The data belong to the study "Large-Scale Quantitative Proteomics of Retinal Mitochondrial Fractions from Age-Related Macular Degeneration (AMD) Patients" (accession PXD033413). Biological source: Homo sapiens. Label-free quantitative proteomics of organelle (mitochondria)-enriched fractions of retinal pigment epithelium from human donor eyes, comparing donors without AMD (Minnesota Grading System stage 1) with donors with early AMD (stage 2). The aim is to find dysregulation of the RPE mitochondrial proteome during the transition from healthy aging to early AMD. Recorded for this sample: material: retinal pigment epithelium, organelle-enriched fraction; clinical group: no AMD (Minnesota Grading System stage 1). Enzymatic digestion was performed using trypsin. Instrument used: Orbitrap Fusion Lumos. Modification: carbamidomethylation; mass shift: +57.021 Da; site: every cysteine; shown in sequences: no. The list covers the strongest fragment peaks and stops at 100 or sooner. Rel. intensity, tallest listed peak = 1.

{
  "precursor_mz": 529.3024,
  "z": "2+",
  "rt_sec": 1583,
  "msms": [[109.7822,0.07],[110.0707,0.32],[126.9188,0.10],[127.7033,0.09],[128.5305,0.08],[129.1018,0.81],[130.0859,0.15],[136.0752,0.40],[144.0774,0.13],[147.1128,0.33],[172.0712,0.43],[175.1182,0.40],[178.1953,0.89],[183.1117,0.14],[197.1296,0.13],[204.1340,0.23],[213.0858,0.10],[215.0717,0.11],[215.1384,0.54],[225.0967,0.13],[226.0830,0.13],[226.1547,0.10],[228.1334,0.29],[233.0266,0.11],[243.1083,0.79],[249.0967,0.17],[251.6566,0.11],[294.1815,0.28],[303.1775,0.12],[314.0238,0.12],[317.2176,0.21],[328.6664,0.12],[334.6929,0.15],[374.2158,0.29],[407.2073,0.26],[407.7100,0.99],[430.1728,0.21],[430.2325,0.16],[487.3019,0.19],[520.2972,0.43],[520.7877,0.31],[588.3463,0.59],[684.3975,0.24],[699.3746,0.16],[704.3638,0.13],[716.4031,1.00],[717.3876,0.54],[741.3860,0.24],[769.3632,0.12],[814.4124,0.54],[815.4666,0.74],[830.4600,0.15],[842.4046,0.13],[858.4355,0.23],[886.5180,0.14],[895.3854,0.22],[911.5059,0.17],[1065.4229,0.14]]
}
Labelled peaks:
- 129.1018: y1-H2O
- 130.0859: y1-NH3
- 147.1128: y1
- 204.1340: y2
- 228.1334: b2
- 317.2176: y3
- 520.2972: precursor-H2O^2
- 520.7877: precursor-NH3^2
- 699.3746: y6-H2O
- 717.3876: y6
- 741.3860: b6
Interpretation: QVIREDLGK - near certain
Modifications: none | Molecular formula: C45H80N14O15 | Share of listed intensity explained: 22% | Bonds covered: 5 of 8 | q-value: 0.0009 | Organism: Homo sapiens | Measured neutral mass: 1056.590 Da | Order not fixed by the main ion series: Q1-V2, R4-D6